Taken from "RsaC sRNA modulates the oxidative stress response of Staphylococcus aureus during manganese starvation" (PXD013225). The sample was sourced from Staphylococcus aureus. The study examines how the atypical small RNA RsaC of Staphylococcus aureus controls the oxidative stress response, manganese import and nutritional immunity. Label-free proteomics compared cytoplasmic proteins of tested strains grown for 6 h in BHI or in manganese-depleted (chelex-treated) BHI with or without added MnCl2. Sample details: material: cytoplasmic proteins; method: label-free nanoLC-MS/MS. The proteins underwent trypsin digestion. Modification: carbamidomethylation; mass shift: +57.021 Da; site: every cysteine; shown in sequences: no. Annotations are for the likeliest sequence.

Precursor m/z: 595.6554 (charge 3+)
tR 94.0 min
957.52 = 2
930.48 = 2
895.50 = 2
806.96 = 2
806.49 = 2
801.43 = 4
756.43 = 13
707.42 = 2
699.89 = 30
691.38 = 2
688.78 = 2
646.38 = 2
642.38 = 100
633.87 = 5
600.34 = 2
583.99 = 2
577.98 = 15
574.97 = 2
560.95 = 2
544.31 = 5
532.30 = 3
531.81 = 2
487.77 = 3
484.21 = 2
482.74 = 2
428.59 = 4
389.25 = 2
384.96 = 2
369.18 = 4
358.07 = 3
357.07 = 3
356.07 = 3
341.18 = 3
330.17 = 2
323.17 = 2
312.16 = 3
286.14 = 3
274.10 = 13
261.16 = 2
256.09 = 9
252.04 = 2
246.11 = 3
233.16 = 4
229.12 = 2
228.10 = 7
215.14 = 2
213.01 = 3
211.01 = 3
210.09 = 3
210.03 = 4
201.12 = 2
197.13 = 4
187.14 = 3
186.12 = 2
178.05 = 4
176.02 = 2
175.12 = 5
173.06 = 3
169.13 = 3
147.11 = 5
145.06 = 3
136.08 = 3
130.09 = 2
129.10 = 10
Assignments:
- y1 +R, 175.12
- y3 +IT, 389.25
- y5 +KE, 646.38
- y8^2+ +GRD, 487.77
- y9^2+ +I, 544.31
- y11^2+ +PV, 642.38
- y12^2+ +D, 699.89
- y13^2+ +L, 756.43
- y14^2+ +T, 806.96
- b2 +DG, 173.06
- b3 +T, 274.10
- y3-H2O^2+, 186.12
- y11-NH3^2+, 633.87
- y12-NH3^2+, 691.38
- b3-H2O, 256.09
- b4-H2O, 369.18
- b5-H2O, 484.21
- a2, 145.06
- a3, 246.11
- int(PV-CO), 169.13
- int(TL-CO), 187.14
- int(PV), 197.13
- int(LD-CO), 201.12
- int(TL), 215.14
- int(LD), 229.12
- int(DPV), 312.16
- int(TLD), 330.17
Top hit: DGTLDPVIGRDKEITR
Reliability: 0.99
Formula: C75H129N23O27
Monoisotopic mass: 1783.9428 Da
Precursor mass error: +0.9 ppm
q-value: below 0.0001
From protein: ATP-dependent Clp protease ATP-binding subunit ClpC (clpC, Q99W78)
Protein positions: 176-191
Precursor neutral mass: 1783.944 Da
Order not fixed by the main ion series: D1-G2, P6-V7, G9-D11, K12-E13, I14-T15